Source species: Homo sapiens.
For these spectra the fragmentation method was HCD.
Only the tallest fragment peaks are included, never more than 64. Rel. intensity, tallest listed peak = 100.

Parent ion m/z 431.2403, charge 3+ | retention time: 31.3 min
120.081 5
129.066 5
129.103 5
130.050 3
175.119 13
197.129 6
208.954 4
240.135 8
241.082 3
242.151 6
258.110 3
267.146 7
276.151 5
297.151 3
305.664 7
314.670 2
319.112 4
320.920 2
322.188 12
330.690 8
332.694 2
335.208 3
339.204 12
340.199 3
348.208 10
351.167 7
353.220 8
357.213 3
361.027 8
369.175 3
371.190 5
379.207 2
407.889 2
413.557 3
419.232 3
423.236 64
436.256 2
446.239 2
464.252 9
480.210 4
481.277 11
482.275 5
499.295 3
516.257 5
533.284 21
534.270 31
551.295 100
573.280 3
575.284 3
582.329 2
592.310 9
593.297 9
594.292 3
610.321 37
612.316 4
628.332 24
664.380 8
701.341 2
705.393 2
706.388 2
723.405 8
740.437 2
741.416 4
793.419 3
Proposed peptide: EKIQEIQTFR [0.99]
Elemental formula: C57H94N16O18 | Mass error: +4.5 ppm | Organism: Homo sapiens | Precursor neutral mass: 1290.699 Da | Order not shown by the fragments: E1-Q4
Labelled peaks:
ion	m/z
imm F	120.08
y1	175.12
b2-H2O	240.14
int(IQ)	242.15
int(QE)	258.11
y4-H2O(2+)	267.15
y4(2+)	276.15
b5-H2O(2+)	305.66
b5(2+)	314.67
y2	322.19
y5(2+)	332.69
b3-H2O	353.22
y3	423.24
b4-H2O	481.28
y4-H2O	533.28
y4-NH3	534.27
y4	551.30
b5-H2O	610.32
b5	628.33
y5	664.38
b6-H2O	723.41
b6	741.42
y6	793.42